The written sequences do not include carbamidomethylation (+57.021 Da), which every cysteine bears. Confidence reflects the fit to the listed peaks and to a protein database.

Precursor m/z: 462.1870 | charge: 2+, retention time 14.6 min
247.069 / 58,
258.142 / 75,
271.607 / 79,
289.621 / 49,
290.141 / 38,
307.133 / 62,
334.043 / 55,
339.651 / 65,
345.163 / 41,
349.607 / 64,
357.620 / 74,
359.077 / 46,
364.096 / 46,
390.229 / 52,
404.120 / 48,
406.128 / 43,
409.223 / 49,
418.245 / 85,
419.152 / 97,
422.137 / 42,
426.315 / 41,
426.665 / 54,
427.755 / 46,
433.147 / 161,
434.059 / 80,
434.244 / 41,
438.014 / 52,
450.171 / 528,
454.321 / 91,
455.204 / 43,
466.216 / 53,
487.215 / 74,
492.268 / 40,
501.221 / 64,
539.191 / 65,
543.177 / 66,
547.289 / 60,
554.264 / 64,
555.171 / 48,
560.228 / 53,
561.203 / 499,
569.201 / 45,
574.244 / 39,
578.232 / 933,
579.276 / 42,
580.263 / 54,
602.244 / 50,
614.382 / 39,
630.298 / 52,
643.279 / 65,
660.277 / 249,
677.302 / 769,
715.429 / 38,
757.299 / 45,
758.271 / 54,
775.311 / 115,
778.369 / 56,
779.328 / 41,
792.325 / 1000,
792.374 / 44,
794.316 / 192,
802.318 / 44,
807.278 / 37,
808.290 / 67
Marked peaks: 290.14 y2, 450.17 y3, 578.23 y4, 289.62 y4 2+, 677.30 y5, 792.33 y6, 247.07 b2, 433.15 y3-NH3, 560.23 y4-H2O, 561.20 y4-NH3, 660.28 y5-NH3, 775.31 y6-NH3, 404.12 int(QCD)
Leading candidate: MDVQCDR (confidence 99%)
Modified residues: only the fixed ones | Monoisotopic mass: 922.3637 Da | Cleavages seen: 5 of 6 | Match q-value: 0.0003 | Organism: Caulobacter vibrioides | Observed mass: 922.359 Da | Order not shown by the fragments: D6-R7

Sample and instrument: The biological material was derived from Caulobacter vibrioides NA1000. Enzyme: trypsin. Acquisition instrument: timsTOF Pro.